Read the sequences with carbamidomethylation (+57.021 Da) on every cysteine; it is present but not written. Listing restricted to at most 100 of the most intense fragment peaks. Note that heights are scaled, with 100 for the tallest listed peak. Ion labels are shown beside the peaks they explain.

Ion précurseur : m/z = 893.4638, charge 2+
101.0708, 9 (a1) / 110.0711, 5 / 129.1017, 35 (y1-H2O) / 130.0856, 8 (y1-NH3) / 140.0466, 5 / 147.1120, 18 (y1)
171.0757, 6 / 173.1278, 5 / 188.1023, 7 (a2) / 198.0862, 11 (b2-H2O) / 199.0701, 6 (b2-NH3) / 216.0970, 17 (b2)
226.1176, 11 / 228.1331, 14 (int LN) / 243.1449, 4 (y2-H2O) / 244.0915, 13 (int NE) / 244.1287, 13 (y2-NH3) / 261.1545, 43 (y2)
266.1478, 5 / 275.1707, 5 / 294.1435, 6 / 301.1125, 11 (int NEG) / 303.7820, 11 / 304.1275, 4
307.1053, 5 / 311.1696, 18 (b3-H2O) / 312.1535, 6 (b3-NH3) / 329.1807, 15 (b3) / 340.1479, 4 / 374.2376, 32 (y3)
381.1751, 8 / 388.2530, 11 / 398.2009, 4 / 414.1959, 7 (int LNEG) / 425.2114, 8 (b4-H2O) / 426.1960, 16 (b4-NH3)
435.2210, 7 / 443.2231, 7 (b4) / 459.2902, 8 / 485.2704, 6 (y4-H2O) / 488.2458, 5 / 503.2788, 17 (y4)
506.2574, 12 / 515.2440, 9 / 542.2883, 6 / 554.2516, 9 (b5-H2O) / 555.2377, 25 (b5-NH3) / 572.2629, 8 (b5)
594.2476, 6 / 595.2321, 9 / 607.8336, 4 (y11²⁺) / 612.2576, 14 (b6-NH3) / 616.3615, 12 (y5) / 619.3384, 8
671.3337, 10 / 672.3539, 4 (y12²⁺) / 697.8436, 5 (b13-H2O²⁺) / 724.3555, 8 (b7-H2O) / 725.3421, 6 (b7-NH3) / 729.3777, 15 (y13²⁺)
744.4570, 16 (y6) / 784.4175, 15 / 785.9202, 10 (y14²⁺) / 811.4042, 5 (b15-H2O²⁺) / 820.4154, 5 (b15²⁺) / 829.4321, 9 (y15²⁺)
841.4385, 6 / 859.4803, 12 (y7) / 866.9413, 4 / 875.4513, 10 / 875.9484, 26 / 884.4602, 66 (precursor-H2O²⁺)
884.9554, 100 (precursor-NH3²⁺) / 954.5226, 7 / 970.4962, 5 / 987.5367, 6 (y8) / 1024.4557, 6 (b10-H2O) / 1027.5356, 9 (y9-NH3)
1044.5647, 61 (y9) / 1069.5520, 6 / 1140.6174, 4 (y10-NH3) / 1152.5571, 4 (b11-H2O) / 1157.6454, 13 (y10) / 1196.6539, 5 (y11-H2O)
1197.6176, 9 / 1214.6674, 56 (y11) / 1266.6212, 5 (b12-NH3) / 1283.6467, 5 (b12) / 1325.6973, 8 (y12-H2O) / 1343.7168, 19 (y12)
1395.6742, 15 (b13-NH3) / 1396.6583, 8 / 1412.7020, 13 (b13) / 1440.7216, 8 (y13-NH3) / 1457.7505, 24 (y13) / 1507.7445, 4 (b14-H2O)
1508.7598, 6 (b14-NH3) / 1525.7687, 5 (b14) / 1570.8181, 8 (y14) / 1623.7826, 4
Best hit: QSLNEGLGQDKLELNK, probability 99%
Theoretical neutral mass: 1784.9268 Da | Bonds covered: 15 of 15 | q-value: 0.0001 | Precursor neutral mass: 1784.913 Da | Termini: one end was not made by the enzyme | Order taken from the database: none

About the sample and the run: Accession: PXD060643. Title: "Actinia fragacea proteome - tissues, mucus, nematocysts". Taxon: Actinia fragacea. Sample details: extract: SDT buffer protein extract, trypsin digest. Cleaved with trypsin. The peptide ions were fragmented by HCD; the mass spectrometer was Q Exactive HF.